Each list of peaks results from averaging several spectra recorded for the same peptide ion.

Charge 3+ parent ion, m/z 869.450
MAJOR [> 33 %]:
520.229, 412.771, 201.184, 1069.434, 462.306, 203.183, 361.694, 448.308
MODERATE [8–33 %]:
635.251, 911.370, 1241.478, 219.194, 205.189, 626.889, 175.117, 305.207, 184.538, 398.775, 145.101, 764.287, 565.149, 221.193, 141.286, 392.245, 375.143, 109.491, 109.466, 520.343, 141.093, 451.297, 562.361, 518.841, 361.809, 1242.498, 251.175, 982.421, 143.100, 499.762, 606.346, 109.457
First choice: [+304.2054]-SK[+304.2054]VISELGDSAFEDQC[+57.0215]GR
Chance of being right: 99%
Other candidates: none in contention
Modifications: an iTRAQ 8-plex tag on the N-terminus, an iTRAQ 8-plex tag on K2 and carbamidomethylation on C16; Monoisotopic mass: 2605.3267 Da; Matched intensity: 52%; Source protein: Beta carbonic anhydrase 1, chloroplastic (BCA1, P27140); Location: 262-279; Order not fixed by the main ion series: G8-D9, Q15-G17
Identified fragments: y1+ at 175.117 | intact tag at 305.207 | y3-NH3+ at 375.143 | b1+ at 392.245 | b2++ at 412.771 | b3++ at 462.306 | b4++ at 518.841 | y4+ at 520.229 | b5++ at 562.361 | b6++ at 626.889 | y5+ at 635.251 | y6+ at 764.287 | y7+ at 911.370 | y8+ at 982.421 | y9+ at 1069.434 | y11+ at 1241.478 | y11+ isotope at 1242.498

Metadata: This one is from Arabidopsis thaliana. Precursors were fragmented using HCD.